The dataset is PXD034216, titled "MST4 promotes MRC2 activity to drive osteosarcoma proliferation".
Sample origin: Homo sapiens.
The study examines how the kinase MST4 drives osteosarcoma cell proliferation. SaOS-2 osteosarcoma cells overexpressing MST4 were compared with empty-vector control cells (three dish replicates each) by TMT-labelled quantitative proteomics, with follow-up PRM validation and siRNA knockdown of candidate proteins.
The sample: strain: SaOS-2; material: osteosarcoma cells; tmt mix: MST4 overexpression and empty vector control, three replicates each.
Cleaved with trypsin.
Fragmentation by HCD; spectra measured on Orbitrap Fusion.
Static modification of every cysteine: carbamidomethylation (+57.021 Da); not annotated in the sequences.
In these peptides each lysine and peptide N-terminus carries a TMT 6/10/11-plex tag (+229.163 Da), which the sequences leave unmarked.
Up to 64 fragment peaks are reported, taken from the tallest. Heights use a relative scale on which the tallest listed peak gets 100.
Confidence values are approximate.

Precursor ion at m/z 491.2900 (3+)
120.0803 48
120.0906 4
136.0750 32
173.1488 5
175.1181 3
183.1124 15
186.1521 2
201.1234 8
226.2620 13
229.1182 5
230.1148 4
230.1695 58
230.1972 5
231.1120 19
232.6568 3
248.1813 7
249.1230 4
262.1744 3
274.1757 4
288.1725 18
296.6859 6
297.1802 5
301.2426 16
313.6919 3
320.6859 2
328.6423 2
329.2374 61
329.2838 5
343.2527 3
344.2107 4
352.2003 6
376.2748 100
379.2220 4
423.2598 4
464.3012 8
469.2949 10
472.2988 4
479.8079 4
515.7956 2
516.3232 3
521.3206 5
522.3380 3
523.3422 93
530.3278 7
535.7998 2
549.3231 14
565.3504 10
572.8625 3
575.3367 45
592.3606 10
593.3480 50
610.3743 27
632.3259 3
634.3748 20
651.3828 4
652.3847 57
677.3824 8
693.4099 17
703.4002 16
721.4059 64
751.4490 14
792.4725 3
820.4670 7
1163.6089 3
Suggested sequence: VYTQVEFK (very strong, 99%)
Modifications: only the fixed ones | Backbone bonds with an ion: 6 of 7 | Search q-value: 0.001 | Species: Homo sapiens | Order taken from the database: Y2-T3
Explained peaks:
y1	376.2748
y2	523.3422
b4	721.4059
b1	329.2374
tag ion	230.1695
y3	652.3847
b3	593.3480
imm F	120.0803
b3-H2O	575.3367
imm Y	136.0750
y3-H2O	634.3748
a4	693.4099
b4-H2O	703.4002
a1	301.2426
y4	751.4490
a3	565.3504
a2	464.3012
int. VE-CO	201.1234
b5	820.4670
int. VE	229.1182
int. TQ	230.1148
y2^2	262.1744